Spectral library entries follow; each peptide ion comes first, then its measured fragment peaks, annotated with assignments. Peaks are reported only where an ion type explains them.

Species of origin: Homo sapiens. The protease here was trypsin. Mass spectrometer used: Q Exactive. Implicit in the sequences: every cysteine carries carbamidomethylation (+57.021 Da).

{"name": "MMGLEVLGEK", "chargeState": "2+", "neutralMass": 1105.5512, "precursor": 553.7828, "peakList": [[975.517, 35, "y9"], [844.478, 100, "y8"], [826.461, 2, "y8-H2O"], [787.449, 9, "y7"], [674.372, 20, "y6"], [656.355, 6, "y6-H2O"], [545.331, 17, "y5"], [446.261, 31, "y4"], [399.224, 15, "int(GLEV)"], [342.201, 2, "int(LEV)"], [333.176, 29, "y3"], [320.109, 17, "b3"], [302.155, 2, "int(MGL)"], [300.156, 16, "int(GLE)"], [263.088, 19, "b2"], [235.093, 71, "a2"], [147.113, 8, "y1"], [130.086, 5, "y1-NH3"], [129.102, 14, "y1-H2O"], [104.053, 77, "M immonium"], [102.055, 2, "E immonium"]]}
Estimated confidence: 0.99